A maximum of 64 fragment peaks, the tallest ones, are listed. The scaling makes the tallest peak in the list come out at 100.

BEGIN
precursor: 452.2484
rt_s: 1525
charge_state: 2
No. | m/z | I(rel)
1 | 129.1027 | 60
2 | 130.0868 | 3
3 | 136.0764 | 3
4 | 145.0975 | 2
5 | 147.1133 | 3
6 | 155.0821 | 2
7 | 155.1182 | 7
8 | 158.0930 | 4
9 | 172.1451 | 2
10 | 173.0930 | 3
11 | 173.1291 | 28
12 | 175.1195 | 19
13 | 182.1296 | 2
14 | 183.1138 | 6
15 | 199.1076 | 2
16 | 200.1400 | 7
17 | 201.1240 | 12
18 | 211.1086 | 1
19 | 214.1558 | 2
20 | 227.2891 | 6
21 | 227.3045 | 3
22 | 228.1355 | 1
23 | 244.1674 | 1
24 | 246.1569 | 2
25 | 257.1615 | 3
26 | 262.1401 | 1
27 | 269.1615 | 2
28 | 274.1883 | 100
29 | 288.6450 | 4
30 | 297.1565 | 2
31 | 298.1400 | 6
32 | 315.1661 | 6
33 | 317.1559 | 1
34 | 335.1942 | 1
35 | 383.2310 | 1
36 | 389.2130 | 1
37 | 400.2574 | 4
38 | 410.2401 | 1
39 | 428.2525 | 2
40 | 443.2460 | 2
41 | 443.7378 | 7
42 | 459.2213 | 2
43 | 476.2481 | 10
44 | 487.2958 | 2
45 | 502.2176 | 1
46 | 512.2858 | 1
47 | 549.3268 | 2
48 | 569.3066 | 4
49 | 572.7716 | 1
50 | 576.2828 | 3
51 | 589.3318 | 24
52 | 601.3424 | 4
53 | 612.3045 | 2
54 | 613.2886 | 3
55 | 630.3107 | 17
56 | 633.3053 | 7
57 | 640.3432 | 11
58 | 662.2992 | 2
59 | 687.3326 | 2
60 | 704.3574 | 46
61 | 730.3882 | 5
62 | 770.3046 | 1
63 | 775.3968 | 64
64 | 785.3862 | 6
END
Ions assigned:
  175.1195 y1 +R
  274.1883 y2 +V
  389.2130 y3 +D
  476.2481 y4 +S
  589.3318 y5 +I
  704.3574 y6 +D
  775.3968 y7 +A
  200.1400 b2 +KA
  315.1661 b3 +D
  428.2525 b4 +I
  630.3107 b6 +SD
  158.0930 y1-NH3
  257.1615 y2-NH3
  459.2213 y4-NH3
  687.3326 y6-NH3
  182.1296 b2-H2O
  183.1138 b2-NH3
  297.1565 b3-H2O
  298.1400 b3-NH3
  410.2401 b4-H2O
  612.3045 b6-H2O
  613.2886 b6-NH3
  172.1451 a2
  400.2574 a4
  443.2460 prec-H2O^2+
  443.7378 prec-NH3^2+
  173.1291 int(IS-CO)
  201.1240 int(IS)
Possible sequences:
1. KADISDVR [0.99]
Theoretical neutral mass: 902.4821 Da
Mass error: +0.1 ppm
Share of listed intensity explained: 70%
Precursor neutral mass: 902.482 Da
Order not shown by the fragments: none

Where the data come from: The sample derives from Arabidopsis thaliana. Conditions of this sample: strain: Col-0; material: seedlings, 7-day-old; extract: streptavidin pull-down of biotinylated proteins, on-bead trypsin digest. Cleaved with trypsin. Acquisition: HCD on Orbitrap Exploris 480.